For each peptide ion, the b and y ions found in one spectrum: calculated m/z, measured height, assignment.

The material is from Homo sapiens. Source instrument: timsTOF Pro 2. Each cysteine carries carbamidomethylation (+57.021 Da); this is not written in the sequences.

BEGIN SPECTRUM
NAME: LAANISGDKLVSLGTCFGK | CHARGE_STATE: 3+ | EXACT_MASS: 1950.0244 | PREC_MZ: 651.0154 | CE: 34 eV
- mass=256.1656, height=557 "b3"
- mass=351.2027, height=1000 "y3"
- mass=370.2085, height=680 "b4"
- mass=391.6969, height=732 "y7 2+"
- mass=435.2129, height=485 "y8 2+"
- mass=483.2926, height=165 "b5"
- mass=511.2333, height=351 "y4"
- mass=605.3367, height=412 "y11 2+"
- mass=612.2810, height=959 "y5"
- mass=669.3025, height=608 "y6"
- mass=691.3608, height=371 "y13 2+"
- mass=734.8768, height=536 "y14 2+"
- mass=742.3730, height=990 "b8"
- mass=782.3865, height=557 "y7"
- mass=791.4189, height=619 "y15 2+"
- mass=848.4404, height=247 "y16 2+"
- mass=869.4186, height=103 "y8"
- mass=870.4680, height=227 "b9"
- mass=883.9589, height=464 "y17 2+"
- mass=919.4775, height=309 "y18 2+"
- mass=968.4870, height=567 "y9"
- mass=1081.5710, height=546 "y10"
END SPECTRUM

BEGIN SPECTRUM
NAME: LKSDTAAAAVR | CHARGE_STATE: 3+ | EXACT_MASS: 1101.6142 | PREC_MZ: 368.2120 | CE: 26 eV
- mass=242.1863, height=482 "b2"
- mass=274.1874, height=247 "y2"
- mass=345.2245, height=329 "y3"
- mass=416.2616, height=923 "y4"
- mass=487.2987, height=1000 "y5"
- mass=545.2930, height=59 "b5"
- mass=558.3358, height=147 "y6"
- mass=616.3301, height=165 "b6"
- mass=659.3835, height=371 "y7"
END SPECTRUM

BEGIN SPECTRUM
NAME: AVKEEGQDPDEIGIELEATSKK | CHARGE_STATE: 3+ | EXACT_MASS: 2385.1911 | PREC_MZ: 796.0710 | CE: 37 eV
- mass=388.7292, height=445 "y7 2+"
- mass=538.3033, height=758 "y10 2+"
- mass=557.2930, height=195 "b5"
- mass=594.8453, height=367 "y11 2+"
- mass=599.7648, height=1000 "b11 2+"
- mass=663.3672, height=86 "y6"
- mass=684.8175, height=414 "b13 2+"
- mass=742.3730, height=94 "b7"
- mass=765.4065, height=359 "y14 2+"
- mass=776.4512, height=227 "y7"
- mass=822.9200, height=86 "y15 2+"
- mass=905.4938, height=328 "y8"
- mass=915.4600, height=203 "y17 2+"
- mass=979.9813, height=227 "y18 2+"
- mass=1075.5994, height=172 "y10"
- mass=1120.5500, height=78 "b21 2+"
- mass=1188.6835, height=180 "y11"
- mass=1198.5222, height=281 "b11"
- mass=1368.6278, height=195 "b13"
- mass=1529.8058, height=78 "y14"
END SPECTRUM

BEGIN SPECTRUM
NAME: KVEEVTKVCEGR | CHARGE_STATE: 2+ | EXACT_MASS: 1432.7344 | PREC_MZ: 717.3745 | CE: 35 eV
- mass=357.2133, height=117 "b3"
- mass=361.1830, height=243 "y3"
- mass=486.2558, height=505 "b4"
- mass=521.2137, height=534 "y4"
- mass=585.3243, height=117 "b5"
- mass=620.2820, height=233 "y5"
- mass=686.3719, height=1000 "b6"
- mass=748.3770, height=437 "y6"
- mass=814.4669, height=194 "b7"
- mass=849.4247, height=835 "y7"
- mass=913.5353, height=699 "b8"
- mass=948.4931, height=107 "y8"
- mass=1077.5358, height=738 "y9"
- mass=1206.5784, height=398 "y10"
- mass=1305.6467, height=107 "y11"
END SPECTRUM

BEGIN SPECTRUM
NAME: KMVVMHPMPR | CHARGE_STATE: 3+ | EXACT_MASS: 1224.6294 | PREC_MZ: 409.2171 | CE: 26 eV
- mass=319.1656, height=988 "y5 2+"
- mass=359.2112, height=470 "b3"
- mass=403.2122, height=626 "y3"
- mass=434.2200, height=434 "y7 2+"
- mass=458.2795, height=952 "b4"
- mass=483.7542, height=410 "y8 2+"
- mass=500.2650, height=1000 "y4"
- mass=589.3200, height=952 "b5"
- mass=637.3239, height=759 "y5"
- mass=768.3644, height=554 "y6"
- mass=867.4328, height=265 "y7"
END SPECTRUM

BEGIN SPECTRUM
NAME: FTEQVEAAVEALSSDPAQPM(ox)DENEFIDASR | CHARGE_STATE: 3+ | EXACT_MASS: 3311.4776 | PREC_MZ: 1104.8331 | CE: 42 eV
- mass=262.1510, height=500 "y2"
- mass=448.2150, height=543 "y4"
- mass=720.3090, height=674 "y12 2+"
- mass=868.3832, height=261 "y15 2+"
- mass=876.4098, height=1000 "b8"
- mass=975.4782, height=304 "b9"
- mass=1012.9287, height=1000 "y18 2+"
- mass=1080.4956, height=652 "y9"
- mass=1104.5208, height=500 "b10"
- mass=1439.6107, height=457 "y12"
- mass=1577.7329, height=478 "b15"
END SPECTRUM